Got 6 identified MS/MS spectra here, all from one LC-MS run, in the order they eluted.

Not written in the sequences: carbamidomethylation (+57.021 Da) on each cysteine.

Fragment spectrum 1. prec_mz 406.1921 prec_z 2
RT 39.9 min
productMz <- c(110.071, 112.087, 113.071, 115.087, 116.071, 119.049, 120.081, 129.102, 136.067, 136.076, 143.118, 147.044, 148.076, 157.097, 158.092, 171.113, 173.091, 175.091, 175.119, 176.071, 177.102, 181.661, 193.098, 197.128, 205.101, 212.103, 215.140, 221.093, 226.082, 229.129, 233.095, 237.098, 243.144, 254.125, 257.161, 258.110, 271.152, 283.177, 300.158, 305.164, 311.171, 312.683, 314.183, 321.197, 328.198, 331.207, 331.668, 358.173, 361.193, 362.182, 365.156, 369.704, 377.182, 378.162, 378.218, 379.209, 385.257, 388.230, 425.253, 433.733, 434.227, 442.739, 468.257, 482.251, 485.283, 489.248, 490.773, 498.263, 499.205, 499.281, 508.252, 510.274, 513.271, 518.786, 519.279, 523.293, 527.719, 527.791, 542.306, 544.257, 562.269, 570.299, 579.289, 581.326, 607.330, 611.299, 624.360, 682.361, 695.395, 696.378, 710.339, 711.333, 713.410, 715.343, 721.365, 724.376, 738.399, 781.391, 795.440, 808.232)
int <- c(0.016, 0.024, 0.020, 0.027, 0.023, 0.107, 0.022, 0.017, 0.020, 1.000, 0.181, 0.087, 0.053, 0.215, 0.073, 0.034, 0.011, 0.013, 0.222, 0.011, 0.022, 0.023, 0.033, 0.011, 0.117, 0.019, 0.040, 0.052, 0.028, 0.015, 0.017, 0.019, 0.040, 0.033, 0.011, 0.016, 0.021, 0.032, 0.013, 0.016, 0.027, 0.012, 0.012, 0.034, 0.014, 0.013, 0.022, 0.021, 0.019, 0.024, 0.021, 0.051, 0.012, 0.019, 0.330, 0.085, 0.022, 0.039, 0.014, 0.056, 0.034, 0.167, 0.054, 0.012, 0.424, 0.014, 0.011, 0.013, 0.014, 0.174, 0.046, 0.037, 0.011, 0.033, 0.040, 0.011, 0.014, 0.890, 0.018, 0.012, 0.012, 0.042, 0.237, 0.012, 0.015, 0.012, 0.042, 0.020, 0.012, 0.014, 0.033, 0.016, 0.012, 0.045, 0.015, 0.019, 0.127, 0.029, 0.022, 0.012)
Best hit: TMAEGFR, probability 0.90
Theoretical neutral mass: 810.3694 Da | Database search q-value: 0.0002
Explained peaks: 112.087 [R-17 immonium]; 120.081 [F immonium]; 158.092 [y(1)-17]; 175.119 [y(1)]; 205.101 [a(2)]; 233.095 [b(2)]; 305.164 [y(2)-17]; 362.182 [y(3)-17]; 379.209 [y(3)]; 508.252 [y(4)]; 562.269 [y(5)-17]; 579.289 [y(5)]

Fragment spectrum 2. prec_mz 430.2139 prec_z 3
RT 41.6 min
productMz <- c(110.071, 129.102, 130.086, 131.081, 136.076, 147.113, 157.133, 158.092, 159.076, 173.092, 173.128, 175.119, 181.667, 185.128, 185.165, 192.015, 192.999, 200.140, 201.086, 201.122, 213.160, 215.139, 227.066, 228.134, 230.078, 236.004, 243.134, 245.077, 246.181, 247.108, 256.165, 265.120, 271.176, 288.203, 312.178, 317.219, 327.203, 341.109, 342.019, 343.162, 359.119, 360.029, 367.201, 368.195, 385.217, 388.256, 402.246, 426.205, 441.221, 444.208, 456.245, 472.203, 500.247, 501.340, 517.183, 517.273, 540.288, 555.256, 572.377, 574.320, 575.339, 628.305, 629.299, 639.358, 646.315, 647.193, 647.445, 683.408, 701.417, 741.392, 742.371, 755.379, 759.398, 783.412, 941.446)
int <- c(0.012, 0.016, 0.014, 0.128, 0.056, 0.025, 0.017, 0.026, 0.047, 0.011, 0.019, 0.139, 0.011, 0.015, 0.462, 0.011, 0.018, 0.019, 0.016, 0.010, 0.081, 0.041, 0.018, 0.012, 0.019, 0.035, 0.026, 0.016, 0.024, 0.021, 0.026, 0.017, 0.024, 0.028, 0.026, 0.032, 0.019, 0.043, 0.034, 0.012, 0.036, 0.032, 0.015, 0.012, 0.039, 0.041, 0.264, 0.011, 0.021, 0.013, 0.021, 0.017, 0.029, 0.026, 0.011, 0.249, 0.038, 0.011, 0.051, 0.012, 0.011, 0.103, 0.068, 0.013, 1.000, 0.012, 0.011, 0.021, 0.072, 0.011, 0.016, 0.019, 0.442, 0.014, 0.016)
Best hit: IAYGESIENHR, probability 0.90
Theoretical neutral mass: 1287.6208 Da | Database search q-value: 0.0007
Explained peaks: 110.071 [H immonium]; 136.076 [Y immonium]; 157.133 [a(2)]; 158.092 [y(1)-17]; 175.119 [y(1)]; 185.128 [b(2)]; 312.178 [y(2)]; 555.256 [y(4)]; 755.379 [y(6)]; 941.446 [y(8)]
Another precursor seems to contribute: SAEALAAVK, 2+, precursor 430.25. Ions: 147.113 [y(1)]; 159.076 [b(2)]; 246.181 [y(2)]; 317.219 [y(3)]; 388.256 [y(4)]; 501.340 [y(5)]; 572.377 [y(6)]; 701.417 [y(7)]

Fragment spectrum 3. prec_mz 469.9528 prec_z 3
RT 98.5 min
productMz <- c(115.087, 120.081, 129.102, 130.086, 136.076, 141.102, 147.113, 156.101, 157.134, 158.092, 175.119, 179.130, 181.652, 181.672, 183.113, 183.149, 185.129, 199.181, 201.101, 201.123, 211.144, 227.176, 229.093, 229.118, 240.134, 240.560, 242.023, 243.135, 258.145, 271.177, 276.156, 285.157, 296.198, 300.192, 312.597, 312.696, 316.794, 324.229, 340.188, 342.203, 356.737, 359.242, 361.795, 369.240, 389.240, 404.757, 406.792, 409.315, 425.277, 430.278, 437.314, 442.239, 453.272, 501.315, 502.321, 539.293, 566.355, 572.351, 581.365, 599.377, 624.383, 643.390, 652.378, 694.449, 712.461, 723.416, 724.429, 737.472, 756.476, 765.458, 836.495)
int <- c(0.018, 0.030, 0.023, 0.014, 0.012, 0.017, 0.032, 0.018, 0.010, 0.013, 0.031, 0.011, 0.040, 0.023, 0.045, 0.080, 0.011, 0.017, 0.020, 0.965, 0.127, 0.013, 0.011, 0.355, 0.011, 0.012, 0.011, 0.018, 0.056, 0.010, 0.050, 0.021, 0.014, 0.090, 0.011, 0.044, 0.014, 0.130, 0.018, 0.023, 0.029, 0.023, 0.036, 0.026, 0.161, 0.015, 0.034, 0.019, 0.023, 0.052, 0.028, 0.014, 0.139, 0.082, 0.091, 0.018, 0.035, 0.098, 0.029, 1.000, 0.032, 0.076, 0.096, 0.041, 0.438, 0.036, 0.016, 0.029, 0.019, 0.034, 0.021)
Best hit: GLRDPLLAAAAALR, probability 0.90
Theoretical neutral mass: 1406.8358 Da | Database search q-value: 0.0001
Explained peaks: 158.092 [y(1)-17]; 175.119 [y(1)]; 271.177 [y(2)-17]; 359.242 [y(3)]; 430.278 [y(4)]; 442.239 [b(4)]; 501.315 [y(5)]; 539.293 [b(5)]; 572.351 [y(6)]; 624.383 [a(6)]; 643.390 [y(7)]; 652.378 [b(6)]; 737.472 [a(7)]; 756.476 [y(8)]; 765.458 [b(7)]; 836.495 [b(8)]

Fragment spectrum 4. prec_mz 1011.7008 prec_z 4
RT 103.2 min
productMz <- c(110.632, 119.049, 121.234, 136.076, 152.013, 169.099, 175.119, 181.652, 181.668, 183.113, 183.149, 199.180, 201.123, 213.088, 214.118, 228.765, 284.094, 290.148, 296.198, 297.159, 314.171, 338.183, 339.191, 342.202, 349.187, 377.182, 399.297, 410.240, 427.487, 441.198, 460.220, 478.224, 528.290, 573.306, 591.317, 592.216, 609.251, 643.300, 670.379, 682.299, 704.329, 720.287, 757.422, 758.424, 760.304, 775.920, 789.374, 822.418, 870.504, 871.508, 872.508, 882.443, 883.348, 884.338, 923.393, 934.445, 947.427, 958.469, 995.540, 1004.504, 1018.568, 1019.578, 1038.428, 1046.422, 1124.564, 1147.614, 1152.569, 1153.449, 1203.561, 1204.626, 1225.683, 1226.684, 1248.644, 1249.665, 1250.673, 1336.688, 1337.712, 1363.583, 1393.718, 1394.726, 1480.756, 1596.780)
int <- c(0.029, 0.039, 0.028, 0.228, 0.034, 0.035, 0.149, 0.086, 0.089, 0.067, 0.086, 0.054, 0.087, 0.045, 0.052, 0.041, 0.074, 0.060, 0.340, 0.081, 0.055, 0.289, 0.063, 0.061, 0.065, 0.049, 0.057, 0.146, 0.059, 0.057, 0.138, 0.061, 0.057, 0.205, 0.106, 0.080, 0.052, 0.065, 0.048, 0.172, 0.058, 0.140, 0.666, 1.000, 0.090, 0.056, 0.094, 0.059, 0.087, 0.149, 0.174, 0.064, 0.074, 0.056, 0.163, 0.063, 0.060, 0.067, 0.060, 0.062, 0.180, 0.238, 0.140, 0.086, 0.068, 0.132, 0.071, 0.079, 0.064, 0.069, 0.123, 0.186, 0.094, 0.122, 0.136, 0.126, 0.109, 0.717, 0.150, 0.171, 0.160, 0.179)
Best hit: AAAYTIPSYEDQYYSPDFGAATGAAVPLDDYGYSDYR, probability 0.90
Theoretical neutral mass: 4042.7697 Da | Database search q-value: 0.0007
Explained peaks: 136.076 [Y immonium]; 175.119 [y(1)]; 214.118 [b(3)]; 338.183 [y(2)]; 349.187 [a(4)]; 377.182 [b(4)]; 441.198 [int PLDD]; 460.220 [b(5)-18]; 478.224 [b(5)]; 573.306 [b(6)-18]; 591.317 [b(6)]; 682.299 [y(11)^2]; 720.287 [int PSYEDQ]; 923.393 [y(7)]; 1038.428 [y(8)]; 1153.449 [y(9)]; 1363.583 [y(11)]

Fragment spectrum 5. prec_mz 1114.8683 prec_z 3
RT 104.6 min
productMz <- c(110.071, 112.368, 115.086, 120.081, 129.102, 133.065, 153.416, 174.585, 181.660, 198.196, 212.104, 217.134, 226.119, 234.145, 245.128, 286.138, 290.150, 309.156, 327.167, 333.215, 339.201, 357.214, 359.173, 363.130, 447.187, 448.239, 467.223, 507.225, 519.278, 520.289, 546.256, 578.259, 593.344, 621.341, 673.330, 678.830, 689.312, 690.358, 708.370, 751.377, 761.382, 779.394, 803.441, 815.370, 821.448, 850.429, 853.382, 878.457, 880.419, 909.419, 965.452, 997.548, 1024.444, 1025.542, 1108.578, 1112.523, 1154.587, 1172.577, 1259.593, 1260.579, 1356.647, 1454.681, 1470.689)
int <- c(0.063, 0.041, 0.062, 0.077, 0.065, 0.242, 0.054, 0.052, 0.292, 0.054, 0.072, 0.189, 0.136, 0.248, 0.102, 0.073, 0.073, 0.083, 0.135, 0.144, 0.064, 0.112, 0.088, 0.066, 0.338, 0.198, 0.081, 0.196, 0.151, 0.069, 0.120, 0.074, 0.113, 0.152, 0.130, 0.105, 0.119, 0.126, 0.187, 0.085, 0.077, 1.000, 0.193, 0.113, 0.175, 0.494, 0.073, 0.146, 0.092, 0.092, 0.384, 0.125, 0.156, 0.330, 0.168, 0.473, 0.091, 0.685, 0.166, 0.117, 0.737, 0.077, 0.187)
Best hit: LDGVVHSIGFM[+15.9949]PQTGM[+15.9949]GINPFFDAPYADVSK, probability 0.99
Theoretical neutral mass: 3341.5737 Da | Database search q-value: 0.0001
Explained peaks: 110.071 [H immonium]; 120.081 [F immonium]; 129.102 [y(1)-18]; 212.104 [int NP]; 217.134 [int PF-28]; 226.119 [int PQ]; 234.145 [y(2)]; 245.128 [int PF]; 286.138 [b(3)]; 309.156 [int PQT-18]; 327.167 [int PQT]; 333.215 [y(3)]; 359.173 [int NPF]; 363.130 [int TGM[+15.9949]G]; 447.187 [int DAPY]; 448.239 [y(4)]; 507.225 [int PFFD]; 519.278 [y(5)]; 546.256 [int PYADV]; 578.259 [int PFFDA]; 593.344 [a(6)]; 621.341 [b(6)]; 678.830 [y(12)^2]; 690.358 [b(7)-18]; 708.370 [b(7)]; 761.382 [y(7)-18]; 779.394 [y(7)]; 803.441 [b(8)-18]; 821.448 [b(8)]; 850.429 [y(8)]; 880.419 [b(17)^2]; 965.452 [y(9)]; 997.548 [a(10)]; 1025.542 [b(10)]; 1108.578 [b(11)-64]; 1112.523 [y(10)]; 1172.577 [b(11)]; 1259.593 [y(11)]; 1356.647 [y(12)]; 1470.689 [y(13)]

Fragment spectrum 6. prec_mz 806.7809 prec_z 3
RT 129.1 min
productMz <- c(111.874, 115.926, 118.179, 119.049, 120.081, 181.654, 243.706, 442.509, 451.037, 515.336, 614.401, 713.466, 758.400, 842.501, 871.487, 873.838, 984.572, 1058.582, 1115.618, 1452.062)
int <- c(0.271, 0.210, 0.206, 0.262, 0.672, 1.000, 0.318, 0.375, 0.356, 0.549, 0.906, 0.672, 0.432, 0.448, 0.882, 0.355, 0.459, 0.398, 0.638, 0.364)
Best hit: IPIAYLAELFTAGDTEVVAGVLR, probability 0.90
Theoretical neutral mass: 2417.3206 Da | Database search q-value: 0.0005
Explained peaks: 120.081 [F immonium]; 515.336 [y(5)]; 614.401 [y(6)]; 713.466 [y(7)]; 842.501 [y(8)]; 871.487 [b(8)]; 984.572 [b(9)]; 1058.582 [y(10)]; 1115.618 [y(11)]

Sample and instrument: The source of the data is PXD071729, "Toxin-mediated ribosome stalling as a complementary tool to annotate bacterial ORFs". The sample was sourced from Mycobacterium tuberculosis H37Rv. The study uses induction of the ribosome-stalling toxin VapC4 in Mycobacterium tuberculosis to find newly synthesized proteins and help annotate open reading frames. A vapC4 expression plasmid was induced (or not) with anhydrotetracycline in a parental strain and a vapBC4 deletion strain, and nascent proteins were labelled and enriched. Protein digestion was performed with trypsin. What were the spectra measured on? Orbitrap Eclipse.